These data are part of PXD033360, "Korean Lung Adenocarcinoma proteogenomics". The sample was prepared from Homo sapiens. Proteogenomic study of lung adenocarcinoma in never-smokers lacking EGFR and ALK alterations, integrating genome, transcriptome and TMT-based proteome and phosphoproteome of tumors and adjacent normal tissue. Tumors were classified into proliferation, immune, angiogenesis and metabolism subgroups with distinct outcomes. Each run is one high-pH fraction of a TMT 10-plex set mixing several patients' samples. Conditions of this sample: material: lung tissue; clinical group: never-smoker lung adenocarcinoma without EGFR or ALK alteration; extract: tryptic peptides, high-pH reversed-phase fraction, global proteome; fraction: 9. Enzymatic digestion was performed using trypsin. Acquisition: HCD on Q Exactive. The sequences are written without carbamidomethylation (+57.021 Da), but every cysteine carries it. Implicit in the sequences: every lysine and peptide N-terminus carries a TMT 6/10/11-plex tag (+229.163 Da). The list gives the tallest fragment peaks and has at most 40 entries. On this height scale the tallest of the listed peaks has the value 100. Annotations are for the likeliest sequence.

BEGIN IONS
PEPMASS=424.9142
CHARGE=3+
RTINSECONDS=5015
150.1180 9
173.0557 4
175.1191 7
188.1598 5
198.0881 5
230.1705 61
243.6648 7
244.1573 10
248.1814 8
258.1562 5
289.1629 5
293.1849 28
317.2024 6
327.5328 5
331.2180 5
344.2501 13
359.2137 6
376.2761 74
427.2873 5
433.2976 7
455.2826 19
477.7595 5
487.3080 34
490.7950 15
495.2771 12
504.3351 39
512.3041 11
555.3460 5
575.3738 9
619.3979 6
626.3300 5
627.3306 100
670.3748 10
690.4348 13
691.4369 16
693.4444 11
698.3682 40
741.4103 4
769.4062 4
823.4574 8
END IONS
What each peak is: internal GD 173.0557, cleaved tag 230.1705, y2-NH3(2+) 244.1573, y1 376.2761, a2 427.2873, b2 455.2826, y2-NH3 487.3080, b3-NH3 495.2771, y2 504.3351, b3 512.3041, y3 575.3738, b4 627.3306, a5 670.3748, b5 698.3682, a6 741.4103, b6 769.4062
Ranked matches:
  PQGDAAQK (prob. 0.99)
Modifications: only the fixed ones
Elemental formula: C49[13C]8H95N13[15N]2O17
Calculated monoisotopic mass: 1271.7239 Da
Explained intensity: 68%
Bond coverage: 6 of 7
From protein: Alpha-1-antitrypsin (SERPINA1, P01009)
Location: 27-34
Organism: Homo sapiens
Neutral mass: 1271.721 Da
Residues whose order the peaks leave open: P1-Q2